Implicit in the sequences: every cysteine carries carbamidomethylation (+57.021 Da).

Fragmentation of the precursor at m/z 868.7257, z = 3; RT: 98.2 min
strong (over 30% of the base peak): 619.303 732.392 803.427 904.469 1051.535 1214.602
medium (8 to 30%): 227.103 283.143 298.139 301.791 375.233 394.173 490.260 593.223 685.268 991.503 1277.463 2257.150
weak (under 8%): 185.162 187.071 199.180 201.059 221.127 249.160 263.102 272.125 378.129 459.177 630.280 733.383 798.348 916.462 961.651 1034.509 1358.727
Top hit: FDDTNPEAEEEIYFTAIEDTVR
Probability: 0.99
Mods: none
Chemical formula: C114H166N26O44
Error: +0.1 ppm
Intensity explained: 78%
Bonds covered: 12 of 21
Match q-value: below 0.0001
Species: Sordaria macrospora
Neutral mass: 2603.155 Da
Fragment ions: [(227.103, "int(PE)"), (263.102, "b2+"), (298.139, "int(PEA)"), (375.233, "y3+"), (378.129, "b3+"), (490.260, "y4+"), (593.223, "b5+"), (619.303, "y5+"), (685.268, "int(PEAEEE)"), (732.392, "y6+"), (803.427, "y7+"), (904.469, "y8+"), (1034.509, "y9-NH3+"), (1051.535, "y9+"), (1214.602, "y10+"), (1277.463, "b11+")]

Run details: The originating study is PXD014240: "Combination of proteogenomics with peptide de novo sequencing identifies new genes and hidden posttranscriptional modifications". organism=Sordaria macrospora. Sample conditions: strain: R19027 (wild type); genotype: wild type; genome: PRJNA391581; material: mycelium; time: 7 days; medium: BMM liquid medium; method: trypsin digestion, pH 8. Digestion: trypsin.